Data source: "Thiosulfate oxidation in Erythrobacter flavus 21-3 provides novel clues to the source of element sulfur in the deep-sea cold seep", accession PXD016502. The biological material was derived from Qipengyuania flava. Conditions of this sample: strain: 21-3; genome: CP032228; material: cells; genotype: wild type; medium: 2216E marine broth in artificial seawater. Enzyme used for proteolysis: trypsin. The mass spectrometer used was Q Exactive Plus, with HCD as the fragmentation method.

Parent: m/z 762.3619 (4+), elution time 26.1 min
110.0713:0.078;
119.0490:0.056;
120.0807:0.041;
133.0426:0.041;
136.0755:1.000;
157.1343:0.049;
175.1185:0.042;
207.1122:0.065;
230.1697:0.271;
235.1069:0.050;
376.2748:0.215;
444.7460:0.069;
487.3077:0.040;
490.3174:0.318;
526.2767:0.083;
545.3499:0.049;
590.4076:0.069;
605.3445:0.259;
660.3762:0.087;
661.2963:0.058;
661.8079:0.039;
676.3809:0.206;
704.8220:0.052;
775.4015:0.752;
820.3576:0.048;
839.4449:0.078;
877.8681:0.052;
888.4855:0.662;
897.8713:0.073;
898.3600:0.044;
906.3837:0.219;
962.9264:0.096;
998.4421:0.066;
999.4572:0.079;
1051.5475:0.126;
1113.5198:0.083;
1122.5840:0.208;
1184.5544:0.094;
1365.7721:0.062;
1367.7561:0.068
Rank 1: [+229.1629]-TTLDDIYAIGDC[+57.0215]ASHANC[+57.0215]YADNK[+229.1629] (0.99)
Modified residues: a TMT 6/10/11-plex tag on the N-terminus, carbamidomethylation on C12, carbamidomethylation on C18 and a TMT 6/10/11-plex tag on K23
Explained intensity: 87%
Cleavages seen: 17 of 22
Peak annotations: {"110.0713": "imm. H", "133.0426": "imm. C(cam)", "136.0755": "imm. Y", "207.1122": "int. YA-28", "230.1697": "whole tag", "235.1069": "int. YA", "376.2748": "y1", "490.3174": "y2", "545.3499": "b3", "605.3445": "y3", "660.3762": "b4", "676.3809": "y4", "704.8220": "y10^2+", "775.4015": "b5", "820.3576": "y12^2+", "839.4449": "y5", "877.8681": "y13^2+", "888.4855": "b6", "897.8713": "y14-17^2+", "906.3837": "y14^2+", "962.9264": "y15^2+", "998.4421": "y16^2+", "1051.5475": "b7", "1113.5198": "y7", "1122.5840": "b8", "1184.5544": "y8"}